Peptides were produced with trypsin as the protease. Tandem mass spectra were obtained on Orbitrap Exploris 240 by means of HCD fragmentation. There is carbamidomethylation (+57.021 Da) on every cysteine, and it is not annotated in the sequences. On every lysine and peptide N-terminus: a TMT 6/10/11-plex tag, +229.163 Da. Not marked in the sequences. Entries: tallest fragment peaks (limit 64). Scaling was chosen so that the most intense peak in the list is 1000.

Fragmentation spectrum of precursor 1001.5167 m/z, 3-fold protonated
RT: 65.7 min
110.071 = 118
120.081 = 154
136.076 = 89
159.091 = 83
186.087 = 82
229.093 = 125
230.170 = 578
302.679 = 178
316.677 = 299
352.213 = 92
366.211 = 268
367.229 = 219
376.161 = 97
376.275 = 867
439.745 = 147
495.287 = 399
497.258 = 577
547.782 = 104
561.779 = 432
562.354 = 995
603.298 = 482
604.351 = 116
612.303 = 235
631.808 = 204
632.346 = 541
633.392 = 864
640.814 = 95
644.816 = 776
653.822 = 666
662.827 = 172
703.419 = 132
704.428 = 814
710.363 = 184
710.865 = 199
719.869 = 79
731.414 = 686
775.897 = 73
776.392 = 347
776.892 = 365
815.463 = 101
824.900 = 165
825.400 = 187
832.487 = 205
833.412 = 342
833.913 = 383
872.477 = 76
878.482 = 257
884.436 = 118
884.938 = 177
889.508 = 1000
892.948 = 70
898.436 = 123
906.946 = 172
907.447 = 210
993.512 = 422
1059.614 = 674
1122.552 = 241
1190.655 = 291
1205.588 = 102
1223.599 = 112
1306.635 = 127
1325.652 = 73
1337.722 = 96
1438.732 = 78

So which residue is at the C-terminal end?
Lysine, symbol K.

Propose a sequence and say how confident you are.
HQHVFDETTLNNFMGLGQAAWK
Est. probability: 99%
Alternatives: n/a

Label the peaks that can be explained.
{"889.508": "y6", "562.354": "y2", "376.275": "y1", "633.392": "y3", "704.428": "y4", "731.414": "b4", "1059.614": "y8", "653.822": "b9-H2O 2+", "230.170": "tag ion", "497.258": "b6 2+", "632.346": "b3", "603.298": "b8-H2O 2+", "561.779": "b7 2+", "993.512": "b6", "495.287": "b2", "833.913": "b12 2+ isotope", "776.892": "b11 2+ isotope", "776.392": "b11 2+", "833.412": "b12 2+", "316.677": "b3 2+", "1190.655": "y9", "366.211": "b4 2+", "878.482": "b5", "1122.552": "b7", "612.303": "b8 2+", "367.229": "b1", "907.447": "b13 2+ isotope", "832.487": "y5", "710.865": "b10-H2O 2+ isotope", "825.400": "b12-NH3 2+ isotope", "710.363": "b10-H2O 2+", "906.946": "b13 2+", "662.827": "b9 2+", "824.900": "b12-NH3 2+", "120.081": "imm. F", "439.745": "b5 2+", "703.419": "a4", "1306.635": "b9-H2O", "229.093": "internal NN", "898.436": "b13-NH3 2+", "110.071": "imm. H", "604.351": "a3", "1223.599": "b8", "1205.588": "b8-H2O", "815.463": "y5-NH3", "376.161": "internal NNF", "1337.722": "y10", "159.091": "imm. W", "186.087": "internal GQ", "872.477": "y6-NH3"}

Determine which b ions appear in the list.
b1, b2, b3, b4, b5, b6, b7, b8, b9, b11, b12 and b13.

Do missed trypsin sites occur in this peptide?
It has none.

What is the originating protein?
Fumarylacetoacetase (Fah, P35505), residues 58 to 79.

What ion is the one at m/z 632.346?
The ion at m/z 632.346 is b3, corresponding to the first 3 residues (HQH), charge 1+.